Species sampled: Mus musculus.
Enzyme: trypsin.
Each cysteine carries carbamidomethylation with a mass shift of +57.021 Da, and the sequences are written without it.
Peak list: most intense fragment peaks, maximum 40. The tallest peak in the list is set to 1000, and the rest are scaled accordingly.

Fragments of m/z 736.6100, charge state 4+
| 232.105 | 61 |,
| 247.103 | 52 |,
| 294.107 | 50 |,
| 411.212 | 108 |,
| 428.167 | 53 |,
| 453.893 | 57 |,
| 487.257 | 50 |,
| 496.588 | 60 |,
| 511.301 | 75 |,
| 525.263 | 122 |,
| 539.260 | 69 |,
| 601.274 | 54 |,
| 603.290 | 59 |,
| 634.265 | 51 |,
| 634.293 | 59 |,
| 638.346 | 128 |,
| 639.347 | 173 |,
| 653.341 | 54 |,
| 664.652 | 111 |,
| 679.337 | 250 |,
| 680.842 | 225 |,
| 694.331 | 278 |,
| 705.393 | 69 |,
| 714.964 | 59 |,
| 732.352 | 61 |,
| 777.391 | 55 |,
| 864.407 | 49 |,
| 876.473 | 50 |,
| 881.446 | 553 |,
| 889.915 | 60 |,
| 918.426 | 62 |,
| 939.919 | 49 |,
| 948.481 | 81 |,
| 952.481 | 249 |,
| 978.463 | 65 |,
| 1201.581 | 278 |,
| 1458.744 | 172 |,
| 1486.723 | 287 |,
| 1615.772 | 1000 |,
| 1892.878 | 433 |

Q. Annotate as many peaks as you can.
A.
y4: 525.263
y5 +L: 638.346
y7 +GW: 881.446
y8 +A: 952.481
b4: 511.301
b11: 1201.581
b12^2+ +W: 694.331
b13 +V: 1486.723
b14 +E: 1615.772
b14^3+: 539.260
b15^2+ +Y: 889.915
b16 +N: 1892.878
b17^3+ +V: 664.652
prec-NH3^4+: 732.352

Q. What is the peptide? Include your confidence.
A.
1. HFLLGHSHGTNWVEYNVAGWLNYTK 99%